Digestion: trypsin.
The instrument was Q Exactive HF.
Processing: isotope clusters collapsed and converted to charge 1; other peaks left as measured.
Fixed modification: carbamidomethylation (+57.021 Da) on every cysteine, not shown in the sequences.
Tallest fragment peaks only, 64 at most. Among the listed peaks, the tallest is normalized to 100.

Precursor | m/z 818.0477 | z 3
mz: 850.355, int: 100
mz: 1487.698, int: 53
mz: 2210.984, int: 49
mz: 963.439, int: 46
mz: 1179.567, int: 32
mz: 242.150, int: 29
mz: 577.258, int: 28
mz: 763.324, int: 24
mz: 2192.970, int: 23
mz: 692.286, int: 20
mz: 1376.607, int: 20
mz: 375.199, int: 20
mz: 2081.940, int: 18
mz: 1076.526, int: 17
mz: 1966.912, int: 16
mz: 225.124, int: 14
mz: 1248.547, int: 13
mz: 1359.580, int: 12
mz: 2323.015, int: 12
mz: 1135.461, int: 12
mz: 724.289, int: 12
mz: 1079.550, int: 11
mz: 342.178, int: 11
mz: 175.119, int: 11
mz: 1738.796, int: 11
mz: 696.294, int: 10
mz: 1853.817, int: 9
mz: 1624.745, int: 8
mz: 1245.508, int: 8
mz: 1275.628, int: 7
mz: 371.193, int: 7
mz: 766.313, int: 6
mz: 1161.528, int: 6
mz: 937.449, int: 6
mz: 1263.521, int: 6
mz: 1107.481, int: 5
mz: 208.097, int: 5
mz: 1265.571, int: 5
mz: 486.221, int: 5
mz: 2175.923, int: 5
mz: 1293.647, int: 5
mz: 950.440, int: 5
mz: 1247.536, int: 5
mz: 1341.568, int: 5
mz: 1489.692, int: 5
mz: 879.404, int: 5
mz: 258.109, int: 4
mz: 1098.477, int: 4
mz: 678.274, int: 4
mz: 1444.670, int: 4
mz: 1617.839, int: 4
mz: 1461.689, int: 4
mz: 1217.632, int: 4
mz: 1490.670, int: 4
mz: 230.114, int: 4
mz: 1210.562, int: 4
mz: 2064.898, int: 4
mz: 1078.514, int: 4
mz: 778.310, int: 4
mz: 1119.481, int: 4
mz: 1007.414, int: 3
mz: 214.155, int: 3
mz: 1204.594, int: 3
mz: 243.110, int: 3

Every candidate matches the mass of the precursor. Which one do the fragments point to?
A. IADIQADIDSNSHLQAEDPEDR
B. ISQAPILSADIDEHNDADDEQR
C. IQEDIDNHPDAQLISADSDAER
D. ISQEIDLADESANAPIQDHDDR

C: IQEDIDNHPDAQLISADSDAER. Counting the matched b and y ions gives 1 for A, 1 for B, 22 for C and 1 for D.

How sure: secure
Annotated peaks:
- 850.355: y8
- 1487.698: y14
- 2210.984: y20
- 963.439: y9
- 242.150: b2
- 577.258: y5
- 763.324: y7
- 2192.970: y20-H2O
- 692.286: y6
- 1376.607: b12
- 375.199: y3
- 2081.940: y19
- 1076.526: y10
- 1966.912: y18
- 225.124: b2-NH3
- 1248.547: b11
- 1359.580: b12-NH3
- 175.119: y1
- 1738.796: y16
- 1853.817: y17
- 1624.745: y15
- 1275.628: y12
- 371.193: b3
- 486.221: b4
- 1489.692: b13
- 258.109: int(QE)
- 1461.689: a13
- 230.114: int(QE-CO)
- 2064.898: y19-NH3
- 214.155: a2